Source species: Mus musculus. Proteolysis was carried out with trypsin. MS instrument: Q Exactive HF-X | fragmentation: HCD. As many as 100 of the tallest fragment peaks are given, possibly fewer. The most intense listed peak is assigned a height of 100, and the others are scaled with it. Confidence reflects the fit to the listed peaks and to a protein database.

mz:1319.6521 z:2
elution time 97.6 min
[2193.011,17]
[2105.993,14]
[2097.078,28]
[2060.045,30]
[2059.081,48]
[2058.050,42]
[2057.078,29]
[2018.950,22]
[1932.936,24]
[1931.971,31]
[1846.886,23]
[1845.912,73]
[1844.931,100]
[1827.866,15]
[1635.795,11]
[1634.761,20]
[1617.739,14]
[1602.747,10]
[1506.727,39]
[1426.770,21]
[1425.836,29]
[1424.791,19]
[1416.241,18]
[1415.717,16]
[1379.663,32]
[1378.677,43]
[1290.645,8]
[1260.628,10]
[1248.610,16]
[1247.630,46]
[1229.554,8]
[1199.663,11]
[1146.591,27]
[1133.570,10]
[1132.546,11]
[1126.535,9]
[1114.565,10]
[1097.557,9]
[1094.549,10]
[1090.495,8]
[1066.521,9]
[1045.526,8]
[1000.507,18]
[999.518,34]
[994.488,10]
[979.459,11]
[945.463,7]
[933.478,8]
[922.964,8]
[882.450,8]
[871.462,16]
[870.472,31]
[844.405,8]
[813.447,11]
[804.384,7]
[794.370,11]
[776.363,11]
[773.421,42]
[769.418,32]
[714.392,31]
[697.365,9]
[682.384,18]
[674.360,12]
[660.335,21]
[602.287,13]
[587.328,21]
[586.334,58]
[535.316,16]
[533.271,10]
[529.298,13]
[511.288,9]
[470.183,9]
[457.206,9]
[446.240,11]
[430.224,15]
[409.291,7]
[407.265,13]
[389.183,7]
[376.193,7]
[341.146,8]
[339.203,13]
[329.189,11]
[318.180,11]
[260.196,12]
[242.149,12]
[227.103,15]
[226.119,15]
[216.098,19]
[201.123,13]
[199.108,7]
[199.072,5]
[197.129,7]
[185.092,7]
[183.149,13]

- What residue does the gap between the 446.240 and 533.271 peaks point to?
  The gap equals 87.031 and corresponds to serine (S), which has a residue mass of 87.032.

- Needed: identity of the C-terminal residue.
  Lysine (K).

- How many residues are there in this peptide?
  23 residues in total.

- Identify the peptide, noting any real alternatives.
  FGIQSSSSPLQQMTFETSFQFLK (confidence 0.99)

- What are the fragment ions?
  y2 (260.196) | b3 (318.180) | int. PLQ (339.203) | y3 (407.265) | b4 (446.240) | b5 (533.271) | y4 (535.316) | b6-H2O (602.287) | y5 (682.384) | y6 (769.418) | b8-H2O (776.363) | b8 (794.370) | y7 (870.472) | y15^2+ (922.964) | y8 (999.518) | b11-H2O (1114.565) | b11 (1132.546) | y9 (1146.591) | y10 (1247.630) | b12 (1260.628) | y11 (1378.677) | y12 (1506.727) | y13-NH3 (1617.739) | y13 (1634.761) | y15-NH3 (1827.866) | y15 (1844.931) | y16 (1931.971) | y17 (2018.950) | y18 (2105.993) | y19 (2193.011)

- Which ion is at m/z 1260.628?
  The annotation at m/z 1260.628 is b12, which stands for the first 12 residues (FGIQSSSSPLQQ), charge 1+.